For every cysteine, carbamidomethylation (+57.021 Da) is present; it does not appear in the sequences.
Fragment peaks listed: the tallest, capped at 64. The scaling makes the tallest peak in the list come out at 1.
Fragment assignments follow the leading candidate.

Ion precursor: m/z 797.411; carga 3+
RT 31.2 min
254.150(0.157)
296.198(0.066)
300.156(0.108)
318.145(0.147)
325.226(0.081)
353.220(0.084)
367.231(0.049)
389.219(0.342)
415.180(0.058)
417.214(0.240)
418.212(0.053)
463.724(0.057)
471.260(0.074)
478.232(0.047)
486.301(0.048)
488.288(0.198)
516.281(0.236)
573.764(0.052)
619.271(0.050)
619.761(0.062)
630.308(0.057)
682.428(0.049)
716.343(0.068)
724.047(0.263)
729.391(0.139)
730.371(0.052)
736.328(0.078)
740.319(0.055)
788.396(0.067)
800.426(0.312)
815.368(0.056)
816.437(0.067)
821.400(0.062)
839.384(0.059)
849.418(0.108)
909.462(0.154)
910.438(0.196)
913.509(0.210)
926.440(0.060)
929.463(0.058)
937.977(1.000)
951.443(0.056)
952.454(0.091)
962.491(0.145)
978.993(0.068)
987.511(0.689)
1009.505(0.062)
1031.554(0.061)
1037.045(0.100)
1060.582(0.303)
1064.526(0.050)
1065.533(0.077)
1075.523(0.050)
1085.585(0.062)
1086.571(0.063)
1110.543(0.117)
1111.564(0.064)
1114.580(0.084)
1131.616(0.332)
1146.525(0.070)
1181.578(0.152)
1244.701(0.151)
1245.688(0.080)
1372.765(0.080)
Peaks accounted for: 486.301 is y4, 729.391 is y6 +NE, 800.426 is y7 +A, 913.509 is y8 +L, 1060.582 is y9 +F, 1131.616 is y10 +A, 1244.701 is y11 +L, 1372.765 is y12 +Q, 816.437 is y14++ +MQ, 909.462 is y16++ +GE, 937.977 is y17++ +G, 987.511 is y18++ +V, 1037.045 is y19++ +V, 724.047 is y20+++ +P, 318.145 is b3 +YGP, 417.214 is b4 +V, 516.281 is b5 +V, 1146.525 is b11, 929.463 is y17-NH3++, 978.993 is y18-NH3++, 389.219 is a4, 488.288 is a5, 254.150 is internal GPV, 296.198 is internal PVV, 353.220 is internal GPVV
Sequences that fit:
  YGPVVGGEMQQLAFLANENKPK	firm
Formula: C107H168N28O32S | Theoretical neutral mass: 2389.2100 Da | Bond coverage: 14 of 21 | Protein: Acyl-CoA dehydrogenase (MXAN_7311, Q1CVZ9) | Residues: 53-74 | Protein's organism: Myxococcus xanthus | Neutral mass: 2389.211 Da | Order taken from the database: Y1-G2, G7-E8, M9-Q10, N17-E18, N19-K22
Probably mixed in: ELGIATVAVYSEADR, charge 2, m/z 797.41; its peaks: 300.156 is b3, 740.319 is y6, 1110.543 is y10, 1181.578 is y11

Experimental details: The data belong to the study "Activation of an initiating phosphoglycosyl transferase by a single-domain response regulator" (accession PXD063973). Species sampled: Myxococcus xanthus DK 1622. Experimental condition: strain: DK1622 background; material: cells. Proteins were digested with trypsin. Fragmentation was carried out by HCD, with Orbitrap Exploris 480 as the instrument.